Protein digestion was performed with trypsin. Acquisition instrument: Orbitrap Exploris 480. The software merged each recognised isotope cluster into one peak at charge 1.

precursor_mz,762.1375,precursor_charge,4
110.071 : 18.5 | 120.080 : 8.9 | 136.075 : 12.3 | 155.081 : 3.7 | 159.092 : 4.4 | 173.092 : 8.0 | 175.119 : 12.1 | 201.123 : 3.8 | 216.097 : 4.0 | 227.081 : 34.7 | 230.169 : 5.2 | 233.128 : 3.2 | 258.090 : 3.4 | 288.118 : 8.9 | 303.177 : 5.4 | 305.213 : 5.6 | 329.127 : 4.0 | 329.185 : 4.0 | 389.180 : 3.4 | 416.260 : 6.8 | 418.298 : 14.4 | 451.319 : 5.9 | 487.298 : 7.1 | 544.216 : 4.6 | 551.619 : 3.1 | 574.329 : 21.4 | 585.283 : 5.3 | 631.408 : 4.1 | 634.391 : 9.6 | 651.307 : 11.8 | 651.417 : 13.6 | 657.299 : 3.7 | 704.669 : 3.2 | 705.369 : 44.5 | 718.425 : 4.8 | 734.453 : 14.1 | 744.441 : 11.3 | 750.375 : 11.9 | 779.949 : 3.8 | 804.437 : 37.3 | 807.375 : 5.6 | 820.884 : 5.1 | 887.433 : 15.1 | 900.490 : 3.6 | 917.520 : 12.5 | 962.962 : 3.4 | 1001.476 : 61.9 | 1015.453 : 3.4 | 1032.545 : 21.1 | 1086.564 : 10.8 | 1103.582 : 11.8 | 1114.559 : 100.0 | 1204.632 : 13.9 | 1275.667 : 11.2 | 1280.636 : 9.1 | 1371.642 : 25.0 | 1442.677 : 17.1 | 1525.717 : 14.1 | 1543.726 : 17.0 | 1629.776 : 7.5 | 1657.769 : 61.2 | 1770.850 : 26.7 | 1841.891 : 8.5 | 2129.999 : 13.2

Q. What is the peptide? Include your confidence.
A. [TMTpro]-AC[Carbamidomethyl]DVHNIPC[Carbamidomethyl]ATNLATADLVMSALQR
Match confidence: 0.99

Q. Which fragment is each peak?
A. 175.12 -> y1, 303.18 -> y2, 416.26 -> y3, 487.30 -> y4, 574.33 -> y5, 705.37 -> y6, 804.44 -> y7, 917.52 -> y8, 1032.55 -> y9, 1103.58 -> y10, 1204.63 -> y11, 1275.67 -> y12, 651.31 -> b3, 750.38 -> b4, 887.43 -> b5, 1001.48 -> b6, 1114.56 -> b7, 1371.64 -> b9, 1442.68 -> b10, 1543.73 -> b11, 1657.77 -> b12, 1770.85 -> b13, 1841.89 -> b14, 900.49 -> y8-NH3, 1086.56 -> y10-NH3, 1525.72 -> b11-H2O, 962.96 -> b15-H2O(2+), 1629.78 -> a12, 155.08 -> internal AT-H2O, 173.09 -> internal AT, 216.10 -> internal TN, 258.09 -> internal PC[Carbamidomethyl], 288.12 -> internal TAD, 329.13 -> internal PC[Carbamidomethyl]A, 544.22 -> internal PC[Carbamidomethyl]ATN, 657.30 -> internal PC[Carbamidomethyl]ATNL, 110.07 -> immonium H, 305.21 -> tag ion

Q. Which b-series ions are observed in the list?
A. b3, b4, b5, b6, b7, b9, b10, b11, b12, b13 and b14.

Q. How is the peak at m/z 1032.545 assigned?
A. m/z 1032.545, ion y9, the last 9 residues (DLVMSALQR), charge 1+.

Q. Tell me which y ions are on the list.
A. y1, y2, y3, y4, y5, y6, y7, y8, y9, y10, y11 and y12.

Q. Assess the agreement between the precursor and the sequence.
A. m/z calculated: 762.1364. Resulting error: +1.4 ppm.